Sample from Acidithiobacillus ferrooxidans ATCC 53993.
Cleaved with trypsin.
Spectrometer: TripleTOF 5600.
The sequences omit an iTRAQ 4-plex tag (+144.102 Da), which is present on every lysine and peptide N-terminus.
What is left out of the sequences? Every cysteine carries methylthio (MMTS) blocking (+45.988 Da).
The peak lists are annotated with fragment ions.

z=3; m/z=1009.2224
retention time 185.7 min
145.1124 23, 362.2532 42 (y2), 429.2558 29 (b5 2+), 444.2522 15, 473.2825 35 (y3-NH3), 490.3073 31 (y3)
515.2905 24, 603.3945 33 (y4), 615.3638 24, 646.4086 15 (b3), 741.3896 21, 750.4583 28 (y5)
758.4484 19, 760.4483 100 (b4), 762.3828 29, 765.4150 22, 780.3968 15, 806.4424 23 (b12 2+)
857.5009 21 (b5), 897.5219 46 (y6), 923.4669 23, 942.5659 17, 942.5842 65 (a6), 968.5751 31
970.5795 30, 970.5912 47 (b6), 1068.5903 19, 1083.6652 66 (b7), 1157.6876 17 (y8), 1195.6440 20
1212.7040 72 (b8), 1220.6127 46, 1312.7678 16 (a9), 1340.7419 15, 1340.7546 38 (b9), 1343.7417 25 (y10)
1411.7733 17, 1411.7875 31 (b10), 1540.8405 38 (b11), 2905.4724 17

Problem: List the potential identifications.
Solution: {"QTKNPLLEQAEAAGEFIFFIQKA": "firm"}

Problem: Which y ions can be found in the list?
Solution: y2, y3, y4, y5, y6, y8 and y10.

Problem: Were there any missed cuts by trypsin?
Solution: Count: 2. Location: after K3 and K22.

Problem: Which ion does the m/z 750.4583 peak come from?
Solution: Assignment for m/z 750.4583: y5, i.e. the last 5 residues (FIQKA), charge 1+.